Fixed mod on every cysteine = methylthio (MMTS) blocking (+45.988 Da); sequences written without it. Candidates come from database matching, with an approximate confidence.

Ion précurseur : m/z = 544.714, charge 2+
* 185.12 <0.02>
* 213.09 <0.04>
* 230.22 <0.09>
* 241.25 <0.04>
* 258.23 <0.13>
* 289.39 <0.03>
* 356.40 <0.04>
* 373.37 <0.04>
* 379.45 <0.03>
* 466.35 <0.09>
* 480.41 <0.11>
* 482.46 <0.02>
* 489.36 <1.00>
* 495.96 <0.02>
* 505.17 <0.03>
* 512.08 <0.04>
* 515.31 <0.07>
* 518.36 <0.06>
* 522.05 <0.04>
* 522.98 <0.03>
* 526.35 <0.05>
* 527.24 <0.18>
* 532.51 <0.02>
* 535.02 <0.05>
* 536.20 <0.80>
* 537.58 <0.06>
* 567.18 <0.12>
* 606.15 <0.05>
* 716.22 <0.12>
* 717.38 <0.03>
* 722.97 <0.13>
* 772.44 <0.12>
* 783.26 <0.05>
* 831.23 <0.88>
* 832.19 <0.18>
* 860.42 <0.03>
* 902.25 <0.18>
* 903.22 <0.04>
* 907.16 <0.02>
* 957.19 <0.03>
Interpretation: WADCTSTMK (near certain)
Modifications: only the fixed ones; Chemical formula: C44H69N11O15S3; Bonds covered: 5 of 8; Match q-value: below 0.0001; Neutral mass: 1087.413 Da; Stretches of unproven order: S6-K9
Ions assigned: 258.23 = b2 | 466.35 = y4 | 522.05 = b4 | 567.18 = y5 | 606.15 = b5-NH3 | 716.22 = y6 | 717.38 = y6 isotope | 783.26 = a7 | 831.23 = y7 | 832.19 = y7 isotope | 902.25 = y8 | 903.22 = y8 isotope

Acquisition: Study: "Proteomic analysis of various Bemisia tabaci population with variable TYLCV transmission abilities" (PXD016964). Taxon: Bemisia tabaci. Sample details: material: whole adult insects; medium: cotton seedlings. Cleaved with trypsin. Instrument | LTQ Orbitrap Velos. Low-resolution MS/MS; allow 0.5 m/z on fragment masses.